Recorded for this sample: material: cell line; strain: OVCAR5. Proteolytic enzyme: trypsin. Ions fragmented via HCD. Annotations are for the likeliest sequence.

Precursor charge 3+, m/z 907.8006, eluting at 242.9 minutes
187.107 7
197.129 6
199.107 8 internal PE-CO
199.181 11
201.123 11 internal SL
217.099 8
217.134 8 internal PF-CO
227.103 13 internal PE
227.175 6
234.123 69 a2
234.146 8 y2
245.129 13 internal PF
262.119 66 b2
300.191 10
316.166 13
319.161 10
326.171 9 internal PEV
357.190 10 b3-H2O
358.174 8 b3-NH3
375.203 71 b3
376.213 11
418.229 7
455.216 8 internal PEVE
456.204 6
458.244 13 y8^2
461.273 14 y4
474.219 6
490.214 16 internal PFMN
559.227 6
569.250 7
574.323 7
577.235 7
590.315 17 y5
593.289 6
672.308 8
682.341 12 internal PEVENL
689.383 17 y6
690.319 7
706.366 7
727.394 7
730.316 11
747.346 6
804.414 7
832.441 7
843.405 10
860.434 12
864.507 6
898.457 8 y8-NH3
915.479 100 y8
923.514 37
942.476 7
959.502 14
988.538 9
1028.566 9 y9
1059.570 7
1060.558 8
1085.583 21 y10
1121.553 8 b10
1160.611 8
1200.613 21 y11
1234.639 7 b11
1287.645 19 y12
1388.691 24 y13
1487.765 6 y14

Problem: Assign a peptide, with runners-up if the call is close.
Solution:
1) NFIPFMNSLGLVTSN[Deamidated]GLPEVENLSK	0.99